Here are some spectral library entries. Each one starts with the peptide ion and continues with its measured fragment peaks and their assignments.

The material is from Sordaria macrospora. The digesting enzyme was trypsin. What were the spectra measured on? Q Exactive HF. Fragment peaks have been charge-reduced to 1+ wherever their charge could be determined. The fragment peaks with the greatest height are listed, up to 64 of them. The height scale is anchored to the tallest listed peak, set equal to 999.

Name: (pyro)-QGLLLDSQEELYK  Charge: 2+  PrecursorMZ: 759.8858
159.092 127
169.134 55
173.128 53
175.119 76
193.098 176
199.108 66
199.181 76 LL-CO internal
201.123 69
213.087 50
221.092 198
227.103 130
227.176 44 LL internal
254.150 53 a3
272.172 105
280.165 51
282.146 52 b3
288.135 42
298.177 69
310.176 108 y2
331.208 159
334.176 64
342.204 41 LLD internal
367.234 381 a4
379.236 44
395.229 382 b4
423.221 42
423.267 44 y3
446.236 115
506.264 45
508.317 80 b5
547.286 210
552.310 51 y4
589.212 42
605.333 67 b6-H2O
623.337 74 b6
660.369 120
681.344 111 y5
702.288 55
706.384 43
724.391 53
809.407 77 y6
818.443 176
852.432 50
878.443 42
887.456 53
896.435 357 y7
905.472 168
918.483 43
947.478 43
993.447 52 y8-H2O
994.458 70
1002.481 47
1011.464 999 y8
1019.527 43
1020.498 195
1104.597 60
1113.585 49
1124.547 462 y9
1206.578 65
1307.636 116
1507.759 45
1685.870 69
1853.965 68
1996.066 43
Estimated confidence: 99%

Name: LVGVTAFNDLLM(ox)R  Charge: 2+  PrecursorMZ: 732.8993
101.071 82
102.056 57
110.071 70
120.081 264 imm. F
129.066 54
129.102 266 VG-CO internal
130.086 57
136.076 210
143.118 171
147.113 91
157.097 75 VG internal
159.092 84
171.113 170
173.092 87 TA internal
175.119 162 y1
183.113 60 VT-H2O internal
185.092 71
185.165 970 a2
186.124 63
187.144 60
197.129 56
201.124 94 VT internal
212.103 79
213.160 592 b2
215.140 57
229.118 72 DL internal
230.113 53
240.134 125 GVT-H2O internal
256.166 56 VGV internal
258.108 105
258.145 165 GVT internal
270.181 828 b3
311.172 91
322.154 58 y2
329.182 60 GVTA internal
341.255 332 a4
353.218 73
369.250 70 b4
371.235 69
435.235 97 y3
484.323 74 y4-CH4SO
548.325 142 y4
650.340 187
663.352 108 y5
713.403 135
777.389 425 y6
804.398 172
849.432 223
860.463 305 y7-CH4SO
920.461 130
924.462 399 y7
931.500 290 y8-CH4SO
932.489 128
933.448 54
995.501 289 y8
996.491 70
1021.516 203
1032.549 999 y9-CH4SO
1096.547 927 y9
1132.563 55
1188.638 648 y11-CH4SO
1252.630 463 y11
1464.788 271 parent
2157.061 139
Estimated confidence: 99%

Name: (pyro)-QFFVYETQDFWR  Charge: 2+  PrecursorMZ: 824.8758
120.072 37
120.081 818 imm. F
129.102 69
130.065 20
136.076 220 imm. Y
147.113 22
157.133 23
159.092 104 imm. W
175.120 160 y1
197.129 19
201.123 43
212.103 27
215.139 19
219.149 124 FV-CO internal
227.176 25
229.119 36
231.114 22 a2
235.143 32
245.128 22
247.142 21 FV internal
255.171 25
265.117 28 YE-CO internal
270.144 20
293.113 35 YE internal
298.175 32
340.259 28
349.183 69
361.198 73 y2
368.253 108
378.179 127 a3
388.466 18
390.165 20
406.175 432 b3
431.240 18
477.249 175 a4
485.308 35
505.244 191 b4
508.267 243 y3
531.315 41
592.300 27
602.352 33
623.292 132 y4
663.341 30
668.308 25 b5
751.348 120 y5
761.157 23
776.398 27
803.464 24
835.401 19
852.400 507 y6
890.465 26
960.445 20
963.430 77 y7-H2O
973.566 76
977.500 80
981.440 522 y7
987.563 24
1048.535 78
1119.569 75
1126.494 29 y8-H2O
1144.505 999 y8
1146.526 26
1243.579 59 y9
1282.631 95
Estimated confidence: 99%